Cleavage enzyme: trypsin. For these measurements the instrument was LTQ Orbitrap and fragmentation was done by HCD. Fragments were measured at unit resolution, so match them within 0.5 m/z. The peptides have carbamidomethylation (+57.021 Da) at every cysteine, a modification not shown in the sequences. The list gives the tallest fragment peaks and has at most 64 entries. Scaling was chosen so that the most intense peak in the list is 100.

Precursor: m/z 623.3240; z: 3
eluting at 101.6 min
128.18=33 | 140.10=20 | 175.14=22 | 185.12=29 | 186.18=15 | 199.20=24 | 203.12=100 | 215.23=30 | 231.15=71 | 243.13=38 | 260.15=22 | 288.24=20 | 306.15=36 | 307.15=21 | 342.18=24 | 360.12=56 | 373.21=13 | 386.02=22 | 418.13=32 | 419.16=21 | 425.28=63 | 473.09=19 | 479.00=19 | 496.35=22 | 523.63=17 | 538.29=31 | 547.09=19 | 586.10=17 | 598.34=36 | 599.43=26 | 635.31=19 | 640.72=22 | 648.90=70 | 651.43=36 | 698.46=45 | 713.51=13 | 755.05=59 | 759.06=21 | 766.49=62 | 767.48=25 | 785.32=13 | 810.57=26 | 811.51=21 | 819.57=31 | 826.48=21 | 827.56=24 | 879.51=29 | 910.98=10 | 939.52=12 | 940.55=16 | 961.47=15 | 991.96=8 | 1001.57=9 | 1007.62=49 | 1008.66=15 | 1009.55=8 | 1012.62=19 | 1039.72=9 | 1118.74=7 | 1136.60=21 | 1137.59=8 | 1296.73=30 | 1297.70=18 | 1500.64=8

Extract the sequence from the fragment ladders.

A neutral mass of 1866.950 Da follows from the precursor at m/z 623.3240 with charge 3+.

y ladder, starting at 19.018 for water plus a proton, read from the C-terminus:
y1 175.14: +156.12 = R
y2 288.24: +113.10 = L/I
y3 425.28: +137.04 = H
y4 538.29: +113.01 = L/I
y5 651.43: +113.14 = L/I
y6 766.49: +115.06 = D
y7 879.51: +113.02 = L/I
y8 1007.62: +128.11 = K/Q
y9 1136.60: +128.98 = E
y10 1296.73: +160.13 = C(+57.02)
Last y -> MH+ (whole peptide): 571.23 = an unassigned stretch

The b series is read from the N-terminus and starts from a proton (1.007):
b2 231.15: +230.14 = a gap consistent with D + D, or E + T, or M + V
b3 360.12: +128.97 = E

From b 360.12, y 1296.73 and the neutral mass: 212.11 = a gap consistent with D + P, or L/I + V

These steps get as far as [gap 230.14]E[gap 212.11]CE(K/Q)LDLLHLR, leaving the gaps open. Mass does not tell L from I, so L stands for either.

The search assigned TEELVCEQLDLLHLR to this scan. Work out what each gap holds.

230.14: TE, 230.090 by calculation
212.11: LV, 212.152 by calculation
The whole peptide comes to 1866.951 Da, against 1866.950 measured.

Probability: 99%
Interpreted peaks:
m/z 203.12: a2
m/z 231.15: b2
m/z 648.90: y10++
m/z 425.28: y3
m/z 766.49: y6
m/z 755.05: y12++
m/z 360.12: b3
m/z 1007.62: y8
m/z 698.46: y11++
m/z 651.43: y5
m/z 538.29: y4
m/z 819.57: y13++
m/z 1296.73: y10
m/z 879.51: y7
m/z 810.57: y13-H2O++
m/z 767.48: y6 iso1
m/z 342.18: b3-H2O
m/z 175.14: y1
m/z 1136.60: y9
m/z 288.24: y2
m/z 1297.70: y10 iso1
m/z 1008.66: y8 iso1
m/z 713.51: b12-H2O++
m/z 1137.59: y9 iso1
m/z 1118.74: y9-H2O